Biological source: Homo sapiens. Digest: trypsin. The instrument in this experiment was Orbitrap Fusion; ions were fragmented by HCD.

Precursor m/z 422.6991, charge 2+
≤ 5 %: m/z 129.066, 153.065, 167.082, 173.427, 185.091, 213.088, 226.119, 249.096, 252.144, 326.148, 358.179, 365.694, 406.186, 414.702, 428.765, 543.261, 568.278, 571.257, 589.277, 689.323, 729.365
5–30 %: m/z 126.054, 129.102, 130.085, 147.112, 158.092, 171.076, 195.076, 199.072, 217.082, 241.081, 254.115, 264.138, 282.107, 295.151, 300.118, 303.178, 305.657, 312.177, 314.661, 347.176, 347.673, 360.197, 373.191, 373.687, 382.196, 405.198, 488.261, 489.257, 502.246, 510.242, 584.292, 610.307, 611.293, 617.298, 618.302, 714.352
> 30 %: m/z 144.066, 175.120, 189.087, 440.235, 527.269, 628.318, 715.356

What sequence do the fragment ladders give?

With m/z 422.6991 and charge 2+, the precursor has a neutral mass of 843.384 Da.

From a start of water plus a proton (19.018), the y ions read from the C-terminal end:
y1 175.120: +156.102 = R
y2 312.177: +137.057 = H
y3 440.235: +128.058 = Q
y4 527.269: +87.034 = S
y5 628.318: +101.049 = T
y6 729.365: +101.047 = T
Subtract the last y ion from the whole peptide (MH+): 115.03 = D

The peptide assignment is DTTSQHR, for which the calculated mass is 843.383 Da.

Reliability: high
Assigned peaks: 175.120 = y1, 312.177 = y2, 440.235 = y3, 527.269 = y4, 264.138 = y4(2+), 628.318 = y5, 314.661 = y5(2+), 729.365 = y6, 217.082 = b2, 158.092 = y1-NH3, 295.151 = y2-NH3, 510.242 = y4-NH3, 610.307 = y5-H2O, 611.293 = y5-NH3, 305.657 = y5-H2O(2+), 199.072 = b2-H2O, 300.118 = b3-H2O, 189.087 = a2